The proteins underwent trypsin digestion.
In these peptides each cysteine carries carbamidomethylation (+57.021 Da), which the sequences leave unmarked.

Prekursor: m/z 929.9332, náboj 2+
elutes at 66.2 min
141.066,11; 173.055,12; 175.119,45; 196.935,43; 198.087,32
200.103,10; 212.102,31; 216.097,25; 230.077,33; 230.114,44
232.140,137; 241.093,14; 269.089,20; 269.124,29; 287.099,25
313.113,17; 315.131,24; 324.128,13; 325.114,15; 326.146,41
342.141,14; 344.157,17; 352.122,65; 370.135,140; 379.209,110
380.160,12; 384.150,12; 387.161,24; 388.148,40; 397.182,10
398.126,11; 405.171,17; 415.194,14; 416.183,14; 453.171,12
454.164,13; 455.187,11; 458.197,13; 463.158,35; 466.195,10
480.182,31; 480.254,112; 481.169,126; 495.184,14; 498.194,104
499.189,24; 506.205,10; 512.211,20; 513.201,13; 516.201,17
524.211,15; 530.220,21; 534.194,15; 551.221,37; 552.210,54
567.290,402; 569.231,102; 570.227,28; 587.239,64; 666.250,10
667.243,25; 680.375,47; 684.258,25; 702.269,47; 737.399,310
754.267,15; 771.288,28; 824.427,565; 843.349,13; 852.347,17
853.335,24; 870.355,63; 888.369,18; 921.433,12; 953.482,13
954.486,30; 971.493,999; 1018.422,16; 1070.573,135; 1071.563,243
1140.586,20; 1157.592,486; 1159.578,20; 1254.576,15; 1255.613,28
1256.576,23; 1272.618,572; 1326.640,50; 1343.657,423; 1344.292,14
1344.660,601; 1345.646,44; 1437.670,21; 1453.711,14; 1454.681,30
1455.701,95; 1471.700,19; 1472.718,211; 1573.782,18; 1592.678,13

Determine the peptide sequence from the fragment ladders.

The precursor ion (m/z 929.9332, charge 2+) has a neutral mass of 1857.852 Da.

Take water plus a proton (19.018) as the start and read the y series from the C-terminus:
y1 175.119: +156.101 = R
y2 232.140: +57.021 = G
y3 379.209: +147.069 = F
y4 480.254: +101.045 = T
y5 567.290: +87.036 = S
y6 680.375: +113.085 = L/I
y7 737.399: +57.024 = G
y8 824.427: +87.028 = S
y9 971.493: +147.066 = F
y10 1070.573: +99.080 = V
y11 1157.592: +87.019 = S
y12 1272.618: +115.026 = D
y13 1343.657: +71.039 = A
y14 1471.700: +128.043 = Q
MH+ minus the last y ion: 387.16 = a stretch that the mass alone does not identify

The b ladder begins at 1.007 (a proton) and is read from the N-terminus:
b2 173.055: +172.048 = perhaps D + G (order unknown)
b3 230.077: +57.022 = G
b4 287.099: +57.022 = G
b5 388.148: +101.049 = T
b6 516.201: +128.053 = Q
b7 587.239: +71.038 = A
b8 702.269: +115.030 = D
b10 888.369: +186.100 = perhaps S + V (order unknown)

That gives [172.048 Da]GGTQADSVFSGLSTFGR; these steps do not settle the rest. Each L may be isoleucine.

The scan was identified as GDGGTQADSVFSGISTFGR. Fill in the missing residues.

GD weighs 172.048, for the gap of 172.048.
Peptide mass: 1857.849 Da (calculated).

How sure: very high
Interpreted peaks: 971.493 -> y9, 1344.660 -> y13 isotope, 1272.618 -> y12, 824.427 -> y8, 1157.592 -> y11, 1343.657 -> y13, 567.290 -> y5, 737.399 -> y7, 370.135 -> b5-H2O, 232.140 -> y2, 1070.573 -> y10, 480.254 -> y4, 379.209 -> y3, 498.194 -> b6-H2O, 569.231 -> b7-H2O, 587.239 -> b7, 870.355 -> b10-H2O, 1326.640 -> y13-NH3, 702.269 -> b8, 680.375 -> y6, 175.119 -> y1, 230.114 -> internal-TQ, 388.148 -> b5, 230.077 -> b3, 198.087 -> internal-GGT-H2O, 212.102 -> internal-TQ-H2O, 1454.681 -> y14-NH3, 1255.613 -> y12-NH3, 771.288 -> b9-H2O, 684.258 -> b8-H2O, 287.099 -> b4, 216.097 -> internal-GGT, 315.131 -> internal-QAD, 269.089 -> b4-H2O, 1471.700 -> y14, 888.369 -> b10, 516.201 -> b6, 344.157 -> internal-GGTQ, 1018.422 -> b11-NH3, 1453.711 -> y14-H2O, 953.482 -> y9-H2O, 173.055 -> b2, 200.103 -> internal-QA